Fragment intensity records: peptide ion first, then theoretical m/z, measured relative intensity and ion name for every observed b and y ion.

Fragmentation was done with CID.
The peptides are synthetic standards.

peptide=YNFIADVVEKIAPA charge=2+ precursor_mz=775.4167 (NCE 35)
258.145 / 40 [y3]
425.182 / 20 [b3]
499.324 / 20 [y5]
590.306 / 40 [b10(2+)]
609.303 / 20 [b5]
628.366 / 40 [y6]
646.848 / 60 [b11(2+)]
682.366 / 90 [b12(2+)]
693.885 / 10 [y13(2+)]
724.330 / 20 [b6]
727.435 / 50 [y7]
730.893 / 130 [b13(2+)]
823.398 / 30 [b7]
826.503 / 20 [y8]
922.467 / 20 [b8]
941.530 / 20 [y9]
1012.567 / 30 [y10]
1051.510 / 20 [b9]
1179.604 / 30 [b10]
1292.688 / 140 [b11]
1363.726 / 999 [b12]

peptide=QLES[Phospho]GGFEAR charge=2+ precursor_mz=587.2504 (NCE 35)
175.119 / 70 [y1]
242.150 / 40 [b2]
246.156 / 210 [y2]
371.193 / 40 [b3]
375.199 / 210 [y3]
466.679 / 120 [y8(2+)]
522.267 / 100 [y4]
523.221 / 80 [y9(2+)]
538.191 / 889 [b4]
579.289 / 999 [y5]
636.310 / 110 [y6]
799.302 / 10 [b7]
803.308 / 160 [y7]
928.345 / 30 [b8]
932.351 / 40 [y8]
999.382 / 20 [b9]
1045.435 / 60 [y9]

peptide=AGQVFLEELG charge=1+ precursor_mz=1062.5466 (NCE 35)
616.345 / 40 [b6]
707.361 / 20 [y6]
745.388 / 70 [b7]
874.430 / 280 [b8]
934.488 / 10 [y8]
987.515 / 999 [b9]

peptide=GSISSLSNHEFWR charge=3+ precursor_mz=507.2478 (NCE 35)
258.145 / 20 [b3]
345.177 / 40 [b4]
432.209 / 10 [b5]
444.709 / 30 [y6(2+)]
488.225 / 130 [y7(2+)]
545.293 / 130 [b6]
588.283 / 290 [y9(2+)]
632.325 / 999 [b7]
688.341 / 370 [y11(2+)]